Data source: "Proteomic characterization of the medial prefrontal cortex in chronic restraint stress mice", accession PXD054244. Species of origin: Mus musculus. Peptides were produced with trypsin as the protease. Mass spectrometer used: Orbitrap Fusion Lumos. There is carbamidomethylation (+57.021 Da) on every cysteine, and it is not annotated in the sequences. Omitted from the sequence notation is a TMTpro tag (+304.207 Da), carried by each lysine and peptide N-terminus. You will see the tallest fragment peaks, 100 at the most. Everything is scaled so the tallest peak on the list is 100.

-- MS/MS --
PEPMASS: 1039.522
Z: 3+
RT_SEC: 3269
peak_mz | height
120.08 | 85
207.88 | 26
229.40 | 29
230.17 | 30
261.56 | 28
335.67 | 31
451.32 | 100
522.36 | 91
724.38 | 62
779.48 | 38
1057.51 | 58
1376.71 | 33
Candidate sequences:
#1 TSSSGFADFTSFGNEEQQLAWAK	uncertain, 60%
#2 anything else	uncertain, 40%
Ion assignments:
| m/z | ion |
|---|---|
| 120.08 | immonium F |
| 451.32 | y1+ |
| 522.36 | y2+ |
| 724.38 | b5+ |
| 779.48 | y4+ |